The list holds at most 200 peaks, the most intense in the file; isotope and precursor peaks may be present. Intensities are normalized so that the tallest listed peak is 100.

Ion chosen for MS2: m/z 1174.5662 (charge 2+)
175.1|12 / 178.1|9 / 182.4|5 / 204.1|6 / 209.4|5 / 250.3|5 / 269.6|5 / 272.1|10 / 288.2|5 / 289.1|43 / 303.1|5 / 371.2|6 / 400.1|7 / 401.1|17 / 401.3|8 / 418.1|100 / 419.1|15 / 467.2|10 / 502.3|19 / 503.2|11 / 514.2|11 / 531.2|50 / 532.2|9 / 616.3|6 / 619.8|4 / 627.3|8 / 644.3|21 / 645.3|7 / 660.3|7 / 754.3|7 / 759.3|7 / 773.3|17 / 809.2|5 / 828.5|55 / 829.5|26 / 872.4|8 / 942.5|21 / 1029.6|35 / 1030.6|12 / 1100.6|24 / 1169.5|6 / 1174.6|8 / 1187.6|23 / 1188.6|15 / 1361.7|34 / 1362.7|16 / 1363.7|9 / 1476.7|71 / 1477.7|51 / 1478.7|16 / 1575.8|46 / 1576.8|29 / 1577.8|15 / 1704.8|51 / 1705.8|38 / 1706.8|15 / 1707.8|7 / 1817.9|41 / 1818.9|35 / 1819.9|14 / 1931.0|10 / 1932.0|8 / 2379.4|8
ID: RDET[Phospho]QPDQVKEIGAGLLENR
Probability: 99%
Modified residues: phosphorylation on T4
Precursor error: +0.4 ppm
Backbone bonds with an ion: 8 of 19
Order taken from the database: R1-D2, T4-E11, I12-G15
What each peak is: 175.1 (y1) | 289.1 (y2) | 418.1 (y3) | 531.2 (y4) | 644.3 (y5) | 942.5 (y9) | 272.1 (b2) | 401.1 (b3) | 1704.8 (b15) | 1817.9 (b16) | 1931.0 (b17) | 400.1 (y3-H2O) | 514.2 (y4-NH3) | 627.3 (y5-NH3) | 754.3 (y7-H2O) | 419.1 (y3 M+1) | 532.2 (y4 M+1) | 645.3 (y5 M+1) | 1705.8 (b15 M+1) | 1818.9 (b16 M+1) | 1932.0 (b17 M+1)

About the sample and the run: Taxon: Homo sapiens. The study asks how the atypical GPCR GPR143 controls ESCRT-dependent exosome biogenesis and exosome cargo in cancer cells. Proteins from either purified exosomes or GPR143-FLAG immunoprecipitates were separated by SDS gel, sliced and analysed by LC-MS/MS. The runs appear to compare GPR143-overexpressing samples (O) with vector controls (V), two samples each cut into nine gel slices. Which instrument? Q Exactive. Fragments were measured at unit resolution, so match them within 0.5 m/z.